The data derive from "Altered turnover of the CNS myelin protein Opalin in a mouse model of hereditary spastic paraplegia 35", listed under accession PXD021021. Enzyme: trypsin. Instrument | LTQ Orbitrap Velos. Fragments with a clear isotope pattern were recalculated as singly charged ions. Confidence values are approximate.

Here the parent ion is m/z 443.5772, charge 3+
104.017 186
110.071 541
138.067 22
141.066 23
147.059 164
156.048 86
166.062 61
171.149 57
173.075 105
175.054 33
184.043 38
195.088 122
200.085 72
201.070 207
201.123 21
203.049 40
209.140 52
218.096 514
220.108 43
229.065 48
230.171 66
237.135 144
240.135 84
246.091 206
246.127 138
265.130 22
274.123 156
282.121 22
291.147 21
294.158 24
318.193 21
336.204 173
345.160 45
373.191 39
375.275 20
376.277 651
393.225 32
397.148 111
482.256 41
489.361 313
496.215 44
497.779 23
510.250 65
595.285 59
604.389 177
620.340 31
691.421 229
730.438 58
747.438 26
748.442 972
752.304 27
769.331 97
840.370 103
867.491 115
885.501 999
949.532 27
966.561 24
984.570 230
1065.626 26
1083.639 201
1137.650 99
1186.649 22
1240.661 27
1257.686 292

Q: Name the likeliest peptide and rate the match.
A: {"AC(pam)VVHGSDLK(tmt)": "99%"}

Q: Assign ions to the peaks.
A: imm(H) = 110.071; internal HG = 195.088; internal VH-CO = 209.140; a2 = 218.096; tag ion = 230.171; internal VH = 237.135; b2 = 246.091; internal C(pam)V-CO = 246.127; internal C(pam)V = 274.123; internal HGS = 282.121; b5^2 = 291.147; internal VHG = 294.158; internal VVH = 336.204; b3 = 345.160; internal C(pam)VV = 373.191; y1 = 376.277; internal VVHG = 393.225; internal HGSD = 397.148; y2 = 489.361; internal C(pam)VVH = 510.250; y3 = 604.389; y9-H2O^2 = 620.340; y4 = 691.421; y5-H2O = 730.438; y5 = 748.442; b8 = 840.370; y6-H2O = 867.491; y6 = 885.501; y7-H2O = 966.561; y7 = 984.570; y8-H2O = 1065.626; y8 = 1083.639; y9-NH3 = 1240.661; y9 = 1257.686

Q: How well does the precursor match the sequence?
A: A theoretical m/z of 443.5780 puts the error at -1.8 ppm.

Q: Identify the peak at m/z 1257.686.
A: m/z 1257.686 is y9: the last 9 residues (CVVHGSDLK), charge 1+.

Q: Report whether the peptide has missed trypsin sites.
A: No missed sites.

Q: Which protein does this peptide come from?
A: Sodium/potassium-transporting ATPase subunit alpha-1 (Atp1a1, Q8VDN2), residues 662 to 671; it is shared, with other genes numbering 1.